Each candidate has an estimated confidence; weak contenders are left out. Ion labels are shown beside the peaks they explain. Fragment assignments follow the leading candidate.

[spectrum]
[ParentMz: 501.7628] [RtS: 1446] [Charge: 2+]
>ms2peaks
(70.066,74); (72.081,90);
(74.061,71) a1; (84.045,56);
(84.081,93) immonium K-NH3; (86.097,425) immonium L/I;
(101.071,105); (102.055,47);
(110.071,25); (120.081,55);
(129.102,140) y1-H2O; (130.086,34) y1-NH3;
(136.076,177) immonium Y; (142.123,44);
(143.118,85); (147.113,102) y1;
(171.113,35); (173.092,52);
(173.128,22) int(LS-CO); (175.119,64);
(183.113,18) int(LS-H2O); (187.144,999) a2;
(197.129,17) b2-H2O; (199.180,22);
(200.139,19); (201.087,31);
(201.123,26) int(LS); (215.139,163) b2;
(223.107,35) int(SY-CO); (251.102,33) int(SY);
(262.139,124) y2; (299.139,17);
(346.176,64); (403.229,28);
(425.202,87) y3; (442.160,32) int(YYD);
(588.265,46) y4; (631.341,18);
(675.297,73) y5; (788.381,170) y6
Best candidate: TILSYYDK [99%]
Modifications: none; Molecular formula: C47H71N9O15; Calculated monoisotopic mass: 1001.5070 Da; Explained intensity: 76%; Source protein: Methyltransferase domain protein (ubiE_1, C7GHK5); Residues: 39-46; Species: Roseburia intestinalis; Neutral mass: 1001.511 Da

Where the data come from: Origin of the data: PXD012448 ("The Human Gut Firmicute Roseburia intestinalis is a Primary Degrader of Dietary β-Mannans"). Sample organism: Roseburia intestinalis L1-82. Conditions of this sample: strain: L1-82; genome: PRJNA30005; medium: YCFA with 0.5% glucose; time: mid-exponential phase. Proteolysis was carried out with trypsin. Data were collected with HCD fragmentation on Q Exactive.